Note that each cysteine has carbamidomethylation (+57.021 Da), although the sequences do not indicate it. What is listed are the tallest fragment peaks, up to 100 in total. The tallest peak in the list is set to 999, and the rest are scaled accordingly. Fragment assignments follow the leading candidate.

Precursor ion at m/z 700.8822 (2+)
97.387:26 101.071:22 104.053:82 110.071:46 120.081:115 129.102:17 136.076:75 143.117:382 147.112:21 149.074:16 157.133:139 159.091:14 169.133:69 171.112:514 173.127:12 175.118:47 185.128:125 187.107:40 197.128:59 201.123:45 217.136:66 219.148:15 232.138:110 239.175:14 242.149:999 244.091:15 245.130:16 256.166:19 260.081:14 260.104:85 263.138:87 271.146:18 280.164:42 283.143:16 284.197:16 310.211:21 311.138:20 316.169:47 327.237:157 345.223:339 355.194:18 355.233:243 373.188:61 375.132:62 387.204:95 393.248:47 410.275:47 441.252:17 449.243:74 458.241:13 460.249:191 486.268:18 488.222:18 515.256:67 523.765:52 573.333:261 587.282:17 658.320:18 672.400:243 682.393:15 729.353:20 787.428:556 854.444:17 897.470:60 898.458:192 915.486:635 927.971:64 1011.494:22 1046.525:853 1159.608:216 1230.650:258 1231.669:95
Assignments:
242.149  b3
1046.525  y9
915.486  y8
787.428  y7
171.112  b2
143.117  a2
345.223  y3
573.333  y5
1230.650  y11
355.233  b4
672.400  y6
1159.608  y10
898.458  y8-NH3
460.249  y4
327.237  a4
157.133  int AL-CO
185.128  int AL
232.138  y2
260.104  int MQ
104.053  immonium M
449.243  y8-H2O²⁺
515.256  y9-NH3²⁺
217.136  int LM-CO
375.132  int MQD
373.188  int LMQ
897.470  y8-H2O
523.765  y9²⁺
316.169  int ALM
175.118  y1
101.071  immonium Q
729.353  b7
486.268  b5
245.130  int LM
284.197  int VAL
244.091  int QD
458.241  y8²⁺
Rank 1: AVALMQDVIDLGR [0.99]
Modifications: none
Formula: C60H105N17O19S
Calculated monoisotopic mass: 1399.7493 Da
Mass error: +0.4 ppm
Cleavages seen: 11 of 12
Neutral mass: 1399.750 Da

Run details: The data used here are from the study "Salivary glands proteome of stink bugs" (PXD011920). Conditions of this sample: material: salivary glands (mature females); extract: soluble protein, trypsin digest. Cleaved with trypsin. Data were collected on Q Exactive Plus.